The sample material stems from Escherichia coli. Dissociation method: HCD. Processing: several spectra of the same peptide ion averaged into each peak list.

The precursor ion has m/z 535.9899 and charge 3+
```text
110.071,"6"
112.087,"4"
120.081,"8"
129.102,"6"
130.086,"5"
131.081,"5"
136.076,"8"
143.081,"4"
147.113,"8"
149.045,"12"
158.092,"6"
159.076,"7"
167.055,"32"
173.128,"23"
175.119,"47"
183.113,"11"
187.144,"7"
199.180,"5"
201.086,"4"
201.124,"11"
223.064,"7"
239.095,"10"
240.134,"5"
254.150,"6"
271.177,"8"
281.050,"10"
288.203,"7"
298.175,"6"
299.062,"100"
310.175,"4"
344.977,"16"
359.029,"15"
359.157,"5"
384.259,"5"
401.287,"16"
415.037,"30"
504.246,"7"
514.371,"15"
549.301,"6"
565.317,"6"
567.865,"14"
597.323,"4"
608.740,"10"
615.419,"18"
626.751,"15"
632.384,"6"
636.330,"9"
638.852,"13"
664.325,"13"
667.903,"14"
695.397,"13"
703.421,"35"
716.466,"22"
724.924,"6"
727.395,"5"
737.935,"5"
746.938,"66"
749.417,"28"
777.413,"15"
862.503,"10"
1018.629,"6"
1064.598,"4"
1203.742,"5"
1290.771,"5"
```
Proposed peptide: LSAAEVALITTLLLR, carrying a sodium ion in place of a proton (+21.982 Da) at an undetermined site
Match probability: 0.99
Close rivals: n/a
Source protein: UPF0502 protein YceH (yceH, P29217); Location: 95-109; Species: Escherichia coli
Matched peaks: 746.938 = y14++, 175.119 = y1, 703.421 = y13++, 749.417 = a8, 173.128 = a2, 716.466 = y6, 615.419 = y5, 401.287 = y3, 514.371 = y4, 777.413 = b8, 667.903 = y12++, 664.325 = b7, 183.113 = b2-H2O, 201.124 = b2, 636.330 = a7, 271.177 = y2-NH3, 159.076 = int(SA), 288.203 = y2, 254.150 = b3-H2O, 158.092 = y1-NH3, 632.384 = y11++, 737.935 = y14-H2O++, 131.081 = int(SA-CO), 384.259 = y3-NH3, 143.081 = int(AA), 112.087 = R-NH3 immonium